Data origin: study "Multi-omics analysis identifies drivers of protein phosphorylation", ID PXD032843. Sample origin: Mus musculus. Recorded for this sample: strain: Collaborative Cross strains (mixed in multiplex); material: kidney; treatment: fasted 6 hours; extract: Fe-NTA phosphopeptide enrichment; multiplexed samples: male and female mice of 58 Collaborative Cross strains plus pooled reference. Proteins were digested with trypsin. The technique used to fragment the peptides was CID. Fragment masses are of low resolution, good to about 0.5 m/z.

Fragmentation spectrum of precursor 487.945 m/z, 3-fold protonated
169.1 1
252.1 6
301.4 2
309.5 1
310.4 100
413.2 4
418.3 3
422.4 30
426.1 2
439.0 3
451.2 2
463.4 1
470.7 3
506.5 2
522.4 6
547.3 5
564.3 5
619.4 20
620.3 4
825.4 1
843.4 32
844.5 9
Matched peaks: y1 +K[TMTpro] = 451.2 | y4 2+ +DYD = 422.4 | b1 +[TMTpro]-L = 418.3 | b2 +E = 547.3 | b6 2+ = 506.5
Ranked matches:
  [TMTpro]-LEADYDK[TMTpro] (40%)
  [TMTpro]-LSLEPS[Phospho]K[TMTpro] (10%)
  [TMTpro]-LSIEPS[Phospho]K[TMTpro] (10%)
  anything else (40%)
Neutral mass: 1460.813 Da